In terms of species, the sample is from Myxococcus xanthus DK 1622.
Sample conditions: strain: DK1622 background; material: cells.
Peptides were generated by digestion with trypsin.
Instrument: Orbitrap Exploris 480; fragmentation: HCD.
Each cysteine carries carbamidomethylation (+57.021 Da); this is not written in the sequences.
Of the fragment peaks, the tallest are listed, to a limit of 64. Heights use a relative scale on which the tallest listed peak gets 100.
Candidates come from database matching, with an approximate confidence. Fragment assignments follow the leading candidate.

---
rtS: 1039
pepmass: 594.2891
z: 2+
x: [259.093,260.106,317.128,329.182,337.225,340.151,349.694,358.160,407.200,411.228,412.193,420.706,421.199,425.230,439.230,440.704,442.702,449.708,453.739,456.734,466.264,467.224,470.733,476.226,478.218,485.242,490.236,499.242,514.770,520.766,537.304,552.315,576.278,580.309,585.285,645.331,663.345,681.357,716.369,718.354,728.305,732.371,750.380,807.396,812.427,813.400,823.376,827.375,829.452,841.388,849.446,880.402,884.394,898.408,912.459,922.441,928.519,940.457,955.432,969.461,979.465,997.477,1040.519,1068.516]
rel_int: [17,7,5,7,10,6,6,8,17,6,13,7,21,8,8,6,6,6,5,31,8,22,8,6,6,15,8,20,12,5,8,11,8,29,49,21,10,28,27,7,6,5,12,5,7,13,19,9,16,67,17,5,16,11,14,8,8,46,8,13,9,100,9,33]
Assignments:
467.224 → b4
580.309 → b5
681.357 → b6
841.388 → b7
421.199 → b7 2+
940.457 → b8
470.733 → b8 2+
997.477 → b9
499.242 → b9 2+
1068.516 → b10
329.182 → y4-H2O
420.706 → y8-H2O 2+
955.432 → y9-H2O
478.218 → y9-H2O 2+
663.345 → b6-H2O
823.376 → b7-H2O
412.193 → b7-H2O 2+
922.441 → b8-H2O
979.465 → b9-H2O
490.236 → b9-H2O 2+
439.230 → a4
552.315 → a5
912.459 → a8
1040.519 → a10
585.285 → precursor-H2O 2+
260.106 → CV internal
317.128 → CVG internal
Suggested sequence: LTDHLTCVGAT
Confidence: high
PTMs: only the fixed ones
Molecular formula: C49H82N14O18S
Theoretical neutral mass: 1186.5652 Da
Precursor error: -1.3 ppm
Explained intensity: 59%
Backbone bonds with an ion: 7 of 10
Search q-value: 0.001
Taxon: Myxococcus xanthus
Neutral mass: 1186.564 Da
Peptide ends: one end was not made by the enzyme
Residues the ladder does not order: L1-H4